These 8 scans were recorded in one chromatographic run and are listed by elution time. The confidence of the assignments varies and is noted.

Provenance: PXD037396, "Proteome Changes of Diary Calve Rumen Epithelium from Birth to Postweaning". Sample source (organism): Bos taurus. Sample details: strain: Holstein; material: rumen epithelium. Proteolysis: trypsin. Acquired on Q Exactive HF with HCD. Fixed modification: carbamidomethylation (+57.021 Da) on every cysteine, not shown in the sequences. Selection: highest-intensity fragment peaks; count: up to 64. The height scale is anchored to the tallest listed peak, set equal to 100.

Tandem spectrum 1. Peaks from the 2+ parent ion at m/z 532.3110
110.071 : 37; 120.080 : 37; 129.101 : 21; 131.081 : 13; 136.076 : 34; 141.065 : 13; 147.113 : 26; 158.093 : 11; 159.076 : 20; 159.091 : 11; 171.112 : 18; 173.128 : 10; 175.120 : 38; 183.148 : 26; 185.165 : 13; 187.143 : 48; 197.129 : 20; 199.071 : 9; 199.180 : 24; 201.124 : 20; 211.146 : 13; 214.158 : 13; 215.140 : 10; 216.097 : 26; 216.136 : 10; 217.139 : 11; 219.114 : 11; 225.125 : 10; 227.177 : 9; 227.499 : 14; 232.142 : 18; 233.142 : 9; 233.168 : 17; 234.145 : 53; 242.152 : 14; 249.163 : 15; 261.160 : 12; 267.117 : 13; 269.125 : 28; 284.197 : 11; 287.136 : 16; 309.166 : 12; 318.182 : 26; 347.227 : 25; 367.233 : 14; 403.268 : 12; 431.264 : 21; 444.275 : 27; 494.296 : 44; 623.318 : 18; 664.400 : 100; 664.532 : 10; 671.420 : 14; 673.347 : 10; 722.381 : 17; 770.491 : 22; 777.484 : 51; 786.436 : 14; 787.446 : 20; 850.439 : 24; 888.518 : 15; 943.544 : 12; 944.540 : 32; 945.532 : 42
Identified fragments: 147.11: y1 | 234.15: y2 | 347.23: y3 | 494.30: y4 | 664.40: y6 | 777.48: y7 | 159.08: b2 | 287.14: b3 | 129.10: y1-H2O | 216.14: y2-H2O | 888.52: y8-NH3 | 141.07: b2-H2O | 269.13: b3-H2O | 131.08: a2 | 284.20: internal-LGI | 318.18: internal-GIF | 431.26: internal-LGIF | 120.08: imm. F
First choice: ASQLGIFISK (confidence 99%)
PTMs: none | Calculated mass: 1062.6073 Da | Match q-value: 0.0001 | Order taken from the database: A1-S2, G5-I6

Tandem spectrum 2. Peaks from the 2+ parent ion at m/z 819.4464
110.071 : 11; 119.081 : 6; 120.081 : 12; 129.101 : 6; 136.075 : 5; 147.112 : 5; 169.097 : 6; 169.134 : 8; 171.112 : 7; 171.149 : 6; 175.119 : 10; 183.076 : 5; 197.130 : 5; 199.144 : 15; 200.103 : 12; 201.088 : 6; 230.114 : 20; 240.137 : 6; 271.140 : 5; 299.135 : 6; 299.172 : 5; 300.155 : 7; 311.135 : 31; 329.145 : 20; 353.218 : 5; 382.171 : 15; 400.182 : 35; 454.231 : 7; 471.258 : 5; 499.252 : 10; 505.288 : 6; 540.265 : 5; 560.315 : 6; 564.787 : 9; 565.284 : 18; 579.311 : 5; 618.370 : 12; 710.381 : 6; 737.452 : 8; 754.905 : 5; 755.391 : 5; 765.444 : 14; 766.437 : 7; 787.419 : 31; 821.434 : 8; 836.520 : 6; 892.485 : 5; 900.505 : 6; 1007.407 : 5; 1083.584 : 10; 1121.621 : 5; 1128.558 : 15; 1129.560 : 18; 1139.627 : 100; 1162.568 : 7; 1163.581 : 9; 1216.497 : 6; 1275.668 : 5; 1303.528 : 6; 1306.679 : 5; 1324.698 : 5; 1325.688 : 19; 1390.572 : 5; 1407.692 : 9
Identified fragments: 147.11: y1 | 787.42: y7 | 900.51: y8 | 1139.63: y11 | 754.91: y15^2 | 201.09: b2 | 329.15: b3 | 400.18: b4 | 499.25: b5 | 129.10: y1-H2O | 1121.62: y11-H2O | 183.08: b2-H2O | 311.14: b3-H2O | 382.17: b4-H2O | 471.26: a5 | 271.14: internal-AQA | 299.17: internal-QAV | 353.22: internal-PAAL | 540.27: internal-PELEA | 579.31: internal-PAALPE
First choice: EAQAVPAALPELEATK (confidence 90%)
PTMs: none | Calculated mass: 1636.8672 Da | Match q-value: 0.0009 | Order taken from the database: P6-A8, P10-T15

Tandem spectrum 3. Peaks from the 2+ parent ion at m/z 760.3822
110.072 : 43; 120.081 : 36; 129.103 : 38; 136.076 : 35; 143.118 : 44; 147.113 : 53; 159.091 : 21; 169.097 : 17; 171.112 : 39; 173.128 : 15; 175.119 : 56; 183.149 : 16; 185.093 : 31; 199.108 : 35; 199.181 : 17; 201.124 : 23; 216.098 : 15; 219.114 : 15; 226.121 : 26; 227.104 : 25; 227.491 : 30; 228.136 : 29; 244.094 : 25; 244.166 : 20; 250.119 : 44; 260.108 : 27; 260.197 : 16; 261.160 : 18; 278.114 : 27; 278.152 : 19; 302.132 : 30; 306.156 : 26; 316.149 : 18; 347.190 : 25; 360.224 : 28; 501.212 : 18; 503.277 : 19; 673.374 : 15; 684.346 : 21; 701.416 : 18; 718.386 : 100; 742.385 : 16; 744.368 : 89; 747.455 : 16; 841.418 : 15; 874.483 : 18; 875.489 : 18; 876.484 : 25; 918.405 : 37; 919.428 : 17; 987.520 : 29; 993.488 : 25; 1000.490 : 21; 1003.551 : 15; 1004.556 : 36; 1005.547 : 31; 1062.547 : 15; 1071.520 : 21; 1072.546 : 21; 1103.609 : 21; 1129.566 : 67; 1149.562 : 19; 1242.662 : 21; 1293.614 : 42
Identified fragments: 175.12: y1 | 684.35: y6 | 1072.55: y10 | 1129.57: y11 | 1242.66: y12 | 278.11: b2 | 260.11: b2-H2O | 250.12: a2 | 228.14: internal-LGG | 110.07: imm. H | 120.08: imm. F | 136.08: imm. Y
First choice: NYLGGFALSVAHDR (confidence 75%) / something else (confidence 25%)

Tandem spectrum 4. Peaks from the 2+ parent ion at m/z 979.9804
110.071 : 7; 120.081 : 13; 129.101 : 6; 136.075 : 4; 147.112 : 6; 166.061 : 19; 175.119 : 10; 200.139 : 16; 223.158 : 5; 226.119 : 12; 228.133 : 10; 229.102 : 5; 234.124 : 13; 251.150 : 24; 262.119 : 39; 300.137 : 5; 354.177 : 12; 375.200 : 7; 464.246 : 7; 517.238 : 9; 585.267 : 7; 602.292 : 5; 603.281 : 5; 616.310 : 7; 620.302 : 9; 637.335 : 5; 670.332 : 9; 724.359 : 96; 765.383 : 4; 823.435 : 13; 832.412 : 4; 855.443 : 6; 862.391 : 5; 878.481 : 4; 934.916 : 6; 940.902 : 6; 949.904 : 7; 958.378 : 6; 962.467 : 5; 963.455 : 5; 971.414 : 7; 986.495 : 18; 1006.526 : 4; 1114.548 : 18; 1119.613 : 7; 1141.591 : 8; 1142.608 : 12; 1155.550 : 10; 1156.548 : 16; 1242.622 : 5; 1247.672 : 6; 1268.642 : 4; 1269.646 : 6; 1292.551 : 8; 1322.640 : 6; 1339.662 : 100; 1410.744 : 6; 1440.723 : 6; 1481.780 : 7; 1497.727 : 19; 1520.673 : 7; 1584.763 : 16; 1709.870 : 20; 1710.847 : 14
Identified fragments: 175.12: y1 | 464.25: y4 | 724.36: y6 | 823.44: y7 | 986.50: y8 | 1114.55: y9 | 1242.62: y10 | 1339.66: y11 | 670.33: y11^2 | 1440.72: y12 | 1497.73: y13 | 1584.76: y14 | 262.12: b2 | 375.20: b3 | 620.30: b6 | 1322.64: y11-NH3 | 602.29: b6-H2O | 603.28: b6-NH3 | 234.12: a2 | 200.14: internal-NL-CO | 226.12: internal-PQ | 228.13: internal-NL | 354.18: internal-PQQ | 517.24: internal-PQQY | 616.31: internal-PQQYV | 120.08: imm. F | 136.08: imm. Y
First choice: FNLSGTPQQYVPYSTTR (confidence 99%)
PTMs: none | Calculated mass: 1957.9534 Da | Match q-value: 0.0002 | Order taken from the database: F1-N2, P12-Y13, S14-T16
Probably co-isolated: IHPMAYQLQLQAASNFK (2+), giving 147.11: y1 | 251.15: b2 | 765.38: y7 | 1006.53: y9 | 1119.61: y10 | 1247.67: y11 | 1410.74: y12 | 1481.78: y13 | 1709.87: y15

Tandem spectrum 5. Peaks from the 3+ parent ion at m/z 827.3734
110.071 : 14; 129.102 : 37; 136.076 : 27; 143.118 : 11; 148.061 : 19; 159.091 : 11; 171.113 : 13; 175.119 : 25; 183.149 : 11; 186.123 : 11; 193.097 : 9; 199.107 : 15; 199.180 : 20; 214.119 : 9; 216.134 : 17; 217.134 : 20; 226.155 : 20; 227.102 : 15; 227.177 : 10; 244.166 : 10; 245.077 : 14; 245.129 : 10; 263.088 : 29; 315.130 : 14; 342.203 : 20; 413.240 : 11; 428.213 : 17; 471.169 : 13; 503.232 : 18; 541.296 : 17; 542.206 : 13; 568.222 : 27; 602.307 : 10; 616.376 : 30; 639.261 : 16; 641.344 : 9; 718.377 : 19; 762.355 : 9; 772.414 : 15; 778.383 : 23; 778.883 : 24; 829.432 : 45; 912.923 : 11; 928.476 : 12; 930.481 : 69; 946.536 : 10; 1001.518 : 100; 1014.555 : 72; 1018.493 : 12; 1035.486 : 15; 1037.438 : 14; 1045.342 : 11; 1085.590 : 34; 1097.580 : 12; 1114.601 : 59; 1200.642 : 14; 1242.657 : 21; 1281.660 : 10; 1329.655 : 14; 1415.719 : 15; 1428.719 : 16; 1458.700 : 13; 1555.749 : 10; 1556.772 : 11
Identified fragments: 175.12: y1 | 1097.58: y9 | 1281.66: y11 | 641.34: y11^2 | 718.38: y13^2 | 1045.34: b9 | 110.07: imm. H | 159.09: imm. W
First choice: HGCDATCWGPGPSGCLQTLLHR (confidence 60%) / something else (confidence 40%)
Probably co-isolated: LLDAQLATGGLVCPAR (2+), giving 342.20: b3 | 413.24: b4 | 541.30: b5 | 602.31: y5 | 772.41: y7 | 829.43: y8 | 930.48: y9 | 1001.52: y10 | 1114.60: y11 | 1242.66: y12 | 1428.72: y14

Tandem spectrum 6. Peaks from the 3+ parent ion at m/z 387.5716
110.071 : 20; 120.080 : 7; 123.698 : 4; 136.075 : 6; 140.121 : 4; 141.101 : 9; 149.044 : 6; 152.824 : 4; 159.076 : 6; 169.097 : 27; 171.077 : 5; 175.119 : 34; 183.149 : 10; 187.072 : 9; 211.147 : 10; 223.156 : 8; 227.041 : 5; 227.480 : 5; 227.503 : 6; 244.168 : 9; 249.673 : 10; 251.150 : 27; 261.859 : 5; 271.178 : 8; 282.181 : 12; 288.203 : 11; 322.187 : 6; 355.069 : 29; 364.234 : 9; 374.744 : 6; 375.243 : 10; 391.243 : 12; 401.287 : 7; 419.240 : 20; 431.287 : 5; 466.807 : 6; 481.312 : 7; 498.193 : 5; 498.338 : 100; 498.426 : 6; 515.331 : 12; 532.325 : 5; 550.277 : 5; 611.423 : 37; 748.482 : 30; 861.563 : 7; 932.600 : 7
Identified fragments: 175.12: y1 | 288.20: y2 | 401.29: y3 | 498.34: y4 | 249.67: y4^2 | 611.42: y5 | 748.48: y6 | 374.74: y6^2 | 861.56: y7 | 431.29: y7^2 | 932.60: y8 | 466.81: y8^2 | 515.33: y9^2 | 550.28: b5 | 271.18: y2-NH3 | 481.31: y4-NH3 | 141.10: internal-PA-CO | 169.10: internal-PA | 223.16: internal-LH-CO | 251.15: internal-LH | 282.18: internal-PAL | 322.19: internal-ALH | 364.23: internal-LHL | 419.24: internal-PALH | 532.33: internal-PALHL | 110.07: imm. H
First choice: MPALHLPIIR (confidence 99%)
PTMs: none | Calculated mass: 1159.6900 Da | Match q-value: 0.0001 | Order taken from the database: none

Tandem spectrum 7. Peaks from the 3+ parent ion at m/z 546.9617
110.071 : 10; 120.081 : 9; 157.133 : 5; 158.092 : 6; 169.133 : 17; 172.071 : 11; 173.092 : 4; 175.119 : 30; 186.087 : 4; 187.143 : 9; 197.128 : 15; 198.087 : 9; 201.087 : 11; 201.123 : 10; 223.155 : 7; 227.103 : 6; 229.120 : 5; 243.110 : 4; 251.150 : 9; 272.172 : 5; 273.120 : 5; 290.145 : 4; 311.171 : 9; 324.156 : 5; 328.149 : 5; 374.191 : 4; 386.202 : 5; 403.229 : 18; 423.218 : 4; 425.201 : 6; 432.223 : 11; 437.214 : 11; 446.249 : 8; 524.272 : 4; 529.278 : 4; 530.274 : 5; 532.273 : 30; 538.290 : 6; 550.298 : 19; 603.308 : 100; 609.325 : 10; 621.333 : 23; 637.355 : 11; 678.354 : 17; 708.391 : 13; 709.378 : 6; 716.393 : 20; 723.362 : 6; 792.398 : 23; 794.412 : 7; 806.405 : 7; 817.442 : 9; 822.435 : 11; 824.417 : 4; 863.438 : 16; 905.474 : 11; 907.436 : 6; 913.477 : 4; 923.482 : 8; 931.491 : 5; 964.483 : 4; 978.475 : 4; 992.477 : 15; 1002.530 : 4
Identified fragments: 175.12: y1 | 290.15: y2 | 403.23: y3 | 532.27: y4 | 603.31: y5 | 716.39: y6 | 817.44: y7 | 931.49: y8 | 197.13: b2 | 524.27: b5 | 637.36: b6 | 708.39: b7 | 822.44: b8 | 923.48: b9 | 158.09: y1-NH3 | 273.12: y2-NH3 | 386.20: y3-NH3 | 913.48: y8-H2O | 905.47: b9-H2O | 169.13: a2 | 173.09: internal-AE-CO | 186.09: internal-AN | 201.09: internal-AE | 201.12: internal-LD-CO | 227.10: internal-PE | 229.12: internal-LD | 324.16: internal-PPE | 328.15: internal-PET | 425.20: internal-PPET | 538.29: internal-PPETL | 609.33: internal-PPETLA
First choice: VPPETLANTLAELDR (confidence 99%)
PTMs: none | Calculated mass: 1637.8625 Da | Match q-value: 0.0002 | Order taken from the database: V1-P2, P3-T5

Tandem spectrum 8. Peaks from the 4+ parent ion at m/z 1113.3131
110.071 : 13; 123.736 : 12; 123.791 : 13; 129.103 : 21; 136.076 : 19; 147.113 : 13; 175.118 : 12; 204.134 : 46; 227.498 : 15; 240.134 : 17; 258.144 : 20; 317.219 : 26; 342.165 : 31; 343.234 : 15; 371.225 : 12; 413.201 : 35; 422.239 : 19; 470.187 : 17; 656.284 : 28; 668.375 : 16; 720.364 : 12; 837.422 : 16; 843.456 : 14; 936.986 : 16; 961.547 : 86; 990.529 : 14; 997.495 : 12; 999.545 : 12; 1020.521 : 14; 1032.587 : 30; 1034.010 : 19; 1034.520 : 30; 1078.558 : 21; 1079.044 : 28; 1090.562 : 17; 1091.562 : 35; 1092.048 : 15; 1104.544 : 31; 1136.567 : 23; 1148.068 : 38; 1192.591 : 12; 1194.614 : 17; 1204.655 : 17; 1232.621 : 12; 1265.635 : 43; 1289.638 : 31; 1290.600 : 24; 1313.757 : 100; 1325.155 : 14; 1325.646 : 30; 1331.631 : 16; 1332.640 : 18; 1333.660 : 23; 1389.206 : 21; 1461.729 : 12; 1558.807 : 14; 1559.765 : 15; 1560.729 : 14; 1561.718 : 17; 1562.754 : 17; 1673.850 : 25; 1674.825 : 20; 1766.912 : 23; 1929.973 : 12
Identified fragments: 147.11: y1 | 204.13: y2 | 317.22: y3 | 843.46: y7 | 422.24: y7^2 | 990.53: y8 | 1091.56: y9 | 1204.66: y10 | 1673.85: y14 | 837.42: y14^2 | 936.99: y16^2 | 1078.56: y19^2 | 1192.59: y21^2 | 258.14: b3 | 371.23: b4 | 720.36: b13^2 | 1766.91: b16 | 1929.97: b17 | 1034.01: b18^2 | 1090.56: b19^2 | 1148.07: b20^2 | 1289.64: b23^2 | 1325.16: b24^2 | 1389.21: b25^2 | 129.10: y1-H2O | 1558.81: y13-H2O | 1559.77: y13-NH3 | 1333.66: y23-H2O^2 | 240.13: b3-H2O | 1194.61: b11-NH3 | 343.23: a4 | 470.19: internal-PDQE | 110.07: imm. H | 136.08: imm. Y | 1034.52: b18^2 13C | 1325.65: b24^2 13C
First choice: LSGILECGRPQEVLVDYHIDPADAKPDQEITFSYYLIGK (confidence 90%)
PTMs: only the fixed ones | Calculated mass: 4449.2203 Da | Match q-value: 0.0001 | Order taken from the database: L1-G3, L5-V13, L14-D16, P21-D23, P26-E29, S33-L36